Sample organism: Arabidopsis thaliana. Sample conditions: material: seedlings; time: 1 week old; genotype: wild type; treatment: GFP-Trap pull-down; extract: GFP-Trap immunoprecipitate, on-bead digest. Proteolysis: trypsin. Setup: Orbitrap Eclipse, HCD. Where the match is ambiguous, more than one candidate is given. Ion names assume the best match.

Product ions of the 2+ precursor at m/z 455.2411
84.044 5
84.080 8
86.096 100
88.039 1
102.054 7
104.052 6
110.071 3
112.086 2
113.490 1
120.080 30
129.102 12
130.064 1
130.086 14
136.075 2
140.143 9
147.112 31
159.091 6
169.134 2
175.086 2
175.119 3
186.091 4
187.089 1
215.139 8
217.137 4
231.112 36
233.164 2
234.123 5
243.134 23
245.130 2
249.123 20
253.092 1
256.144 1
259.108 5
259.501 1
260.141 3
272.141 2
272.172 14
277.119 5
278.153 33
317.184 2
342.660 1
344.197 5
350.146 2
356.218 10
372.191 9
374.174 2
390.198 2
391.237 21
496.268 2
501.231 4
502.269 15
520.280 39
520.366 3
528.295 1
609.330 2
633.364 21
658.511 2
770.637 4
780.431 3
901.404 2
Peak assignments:
86.096: L/I immonium
520.280: y4
278.153: y2
147.112: y1
120.080: F immonium
243.134: IE internal
633.364: y5
391.237: y3
249.123: a2
502.269: y4-H2O
130.086: y1-NH3
129.102: y1-H2O
356.218: IEL internal
372.191: b3-H2O
215.139: IE-CO internal
84.080: K-NH3 immonium
102.054: a1
104.052: M immonium
84.044: E-H2O immonium
259.108: b2-H2O
277.119: b2
217.137: LM-CO internal
501.231: b4-H2O
260.141: y2-H2O
780.431: y6
317.184: y5^2+
374.174: ELM internal
390.198: b3
245.130: LM internal
Suggested sequence: EFIELMK (high, 99%)
Elemental formula: C42H68N8O12S | Mass error: -0.1 ppm | Bonds covered: 6 of 6